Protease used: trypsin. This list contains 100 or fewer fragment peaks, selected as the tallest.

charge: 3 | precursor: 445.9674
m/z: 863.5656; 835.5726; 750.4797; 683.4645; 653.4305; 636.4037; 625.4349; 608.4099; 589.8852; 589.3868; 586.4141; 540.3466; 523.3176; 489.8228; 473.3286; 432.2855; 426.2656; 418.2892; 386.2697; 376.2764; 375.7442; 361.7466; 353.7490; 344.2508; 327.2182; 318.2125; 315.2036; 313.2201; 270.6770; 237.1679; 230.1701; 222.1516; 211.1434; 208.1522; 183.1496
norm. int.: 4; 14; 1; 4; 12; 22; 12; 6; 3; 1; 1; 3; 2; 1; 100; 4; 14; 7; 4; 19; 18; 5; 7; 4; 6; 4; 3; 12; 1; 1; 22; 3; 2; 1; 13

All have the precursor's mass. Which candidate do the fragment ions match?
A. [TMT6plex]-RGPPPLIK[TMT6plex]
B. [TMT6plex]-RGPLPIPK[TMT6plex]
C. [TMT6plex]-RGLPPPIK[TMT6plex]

Answer B: [TMT6plex]-RGPLPIPK[TMT6plex].

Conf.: almost certain
Peak assignments: 376.2764 is y1, 473.3286 is y2, 237.1679 is y2 2+, 586.4141 is y3, 683.4645 is y4, 386.2697 is b1, 222.1516 is b2 2+, 540.3466 is b3, 270.6770 is b3 2+, 653.4305 is b4, 327.2182 is b4 2+, 750.4797 is b5, 375.7442 is b5 2+, 863.5656 is b6, 432.2855 is b6 2+, 426.2656 is b2-NH3, 523.3176 is b3-NH3, 636.4037 is b4-NH3, 318.2125 is b4-H2O 2+, 625.4349 is a4, 835.5726 is a6, 183.1496 is int. PL-CO, 211.1434 is int. PL, 230.1701 is tag ion